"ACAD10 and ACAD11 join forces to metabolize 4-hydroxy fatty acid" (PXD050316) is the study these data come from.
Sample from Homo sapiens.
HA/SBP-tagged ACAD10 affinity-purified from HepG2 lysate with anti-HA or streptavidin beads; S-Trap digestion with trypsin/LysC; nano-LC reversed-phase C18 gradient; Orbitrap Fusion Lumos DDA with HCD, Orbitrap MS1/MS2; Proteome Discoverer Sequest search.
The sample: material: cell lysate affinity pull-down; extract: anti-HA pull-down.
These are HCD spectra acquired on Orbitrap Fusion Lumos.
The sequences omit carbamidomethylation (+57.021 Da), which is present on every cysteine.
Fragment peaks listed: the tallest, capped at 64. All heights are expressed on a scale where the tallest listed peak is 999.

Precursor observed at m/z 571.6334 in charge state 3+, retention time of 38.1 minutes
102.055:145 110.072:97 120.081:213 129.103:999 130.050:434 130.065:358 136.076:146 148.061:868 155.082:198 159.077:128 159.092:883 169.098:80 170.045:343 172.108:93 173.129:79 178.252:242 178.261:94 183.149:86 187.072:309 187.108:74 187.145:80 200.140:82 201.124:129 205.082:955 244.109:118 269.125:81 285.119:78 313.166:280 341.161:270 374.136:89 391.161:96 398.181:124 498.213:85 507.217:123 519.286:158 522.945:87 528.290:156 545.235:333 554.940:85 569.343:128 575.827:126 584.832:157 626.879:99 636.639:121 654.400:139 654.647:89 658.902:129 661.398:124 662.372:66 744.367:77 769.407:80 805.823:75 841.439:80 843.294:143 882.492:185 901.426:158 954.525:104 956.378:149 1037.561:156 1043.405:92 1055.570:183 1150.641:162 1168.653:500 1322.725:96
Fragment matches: 102.055: E immonium; 130.050: y_1-H2O; 148.061: y_1; 155.082: internal PG; 159.077: b_2; 159.092: W immonium; 187.072: y_2-H2O; 205.082: y_2; 244.109: internal GW; 341.161: internal PGW; 391.161: y_3; 398.181: internal PGWG; 519.286: b_10-H2O²⁺; 528.290: b_10²⁺; 545.235: y_5; 575.827: b_11-H2O²⁺; 584.832: b_11²⁺; 769.407: y_14-NH3²⁺; 841.439: b_8; 954.525: b_9; 1037.561: b_10-H2O; 1055.570: b_10; 1150.641: b_11-H2O; 1168.653: b_11; 1322.725: b_13
Candidate peptides:
* ASKPKDVDLTLPGWGE: 0.99
Formula: C77H121N19O25
Precursor mass error: +0.2 ppm
Cleavages seen: 8 of 15
Measured neutral mass: 1711.878 Da
Residues whose order the peaks leave open: A1-S2, K3-D8, P12-G13